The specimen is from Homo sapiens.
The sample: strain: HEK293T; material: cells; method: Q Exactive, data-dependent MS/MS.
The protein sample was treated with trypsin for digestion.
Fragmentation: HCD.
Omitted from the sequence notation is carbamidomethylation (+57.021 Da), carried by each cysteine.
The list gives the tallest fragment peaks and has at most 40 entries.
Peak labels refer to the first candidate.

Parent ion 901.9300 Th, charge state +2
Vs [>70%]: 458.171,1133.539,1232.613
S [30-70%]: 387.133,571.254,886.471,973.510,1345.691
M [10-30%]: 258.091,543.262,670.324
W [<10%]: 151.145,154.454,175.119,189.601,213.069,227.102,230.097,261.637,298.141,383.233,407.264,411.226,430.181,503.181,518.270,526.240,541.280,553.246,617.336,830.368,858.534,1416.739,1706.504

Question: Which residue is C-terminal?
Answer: R, arginine.

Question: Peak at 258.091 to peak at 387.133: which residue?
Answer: Spacing 129.042 -> glutamate (E), residue mass 129.043.

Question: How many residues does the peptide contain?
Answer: 16 residues long.

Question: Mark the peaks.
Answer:
175.119: y1 +R
518.270: y4 +NTQ
617.336: y5 +V
886.471: y8 +PTA
973.510: y9 +S
1133.539: y10 +C
1232.613: y11 +V
1345.691: y12 +I
1416.739: y13 +A
258.091: b2 +CP
387.133: b3 +E
458.171: b4 +A
571.254: b5 +I
670.324: b6 +V
830.368: b7 +C
553.246: b5-H2O
230.097: a2
543.262: a5
227.102: int. PE
298.141: int. PEA
411.226: int. PEAI

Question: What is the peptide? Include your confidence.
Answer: CPEAIVCSPTAVNTQR (very high, 99%)

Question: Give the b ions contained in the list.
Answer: b2, b3, b4, b5, b6 and b7.